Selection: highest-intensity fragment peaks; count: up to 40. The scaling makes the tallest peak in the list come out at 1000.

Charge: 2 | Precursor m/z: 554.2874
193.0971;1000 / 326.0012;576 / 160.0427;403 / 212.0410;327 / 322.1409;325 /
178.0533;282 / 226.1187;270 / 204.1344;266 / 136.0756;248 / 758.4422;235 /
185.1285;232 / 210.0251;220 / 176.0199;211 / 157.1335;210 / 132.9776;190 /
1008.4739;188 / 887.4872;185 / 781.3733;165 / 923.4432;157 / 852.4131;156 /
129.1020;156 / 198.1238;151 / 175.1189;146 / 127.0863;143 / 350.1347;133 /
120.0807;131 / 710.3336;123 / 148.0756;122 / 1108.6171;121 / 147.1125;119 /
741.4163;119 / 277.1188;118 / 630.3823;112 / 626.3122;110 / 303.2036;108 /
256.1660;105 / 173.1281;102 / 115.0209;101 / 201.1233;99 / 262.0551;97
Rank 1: [+57.0215]-YEQVDLVGK
Certainty: likely
Neutral mass: 1106.560 Da
Fragment ions: y1 +K 147.11; y2 +G 204.13; y3 +V 303.20; y6 +VDL 630.38; y7 +Q 758.44; y8 +E 887.49; b2 +[+57.0215]-YE 350.13; y1-H2O 129.10; y7-NH3 741.42; a1 193.10; a2 322.14; Imm-Y 136.08

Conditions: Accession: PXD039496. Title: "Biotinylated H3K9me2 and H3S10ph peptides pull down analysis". Sample source (organism): Mus musculus. Sample details: strain: EGFP-SSC cell line; material: spermatogonial stem cell lysate; time: 48 h differentiation co-culture; extract: biotin-streptavidin peptide pull-down, on-bead digest. Protease for the digest: trypsin. Instrument used: Orbitrap Fusion Lumos. The peak lists were processed by MaxQuant, which moves fragments of known charge to their 1+ m/z.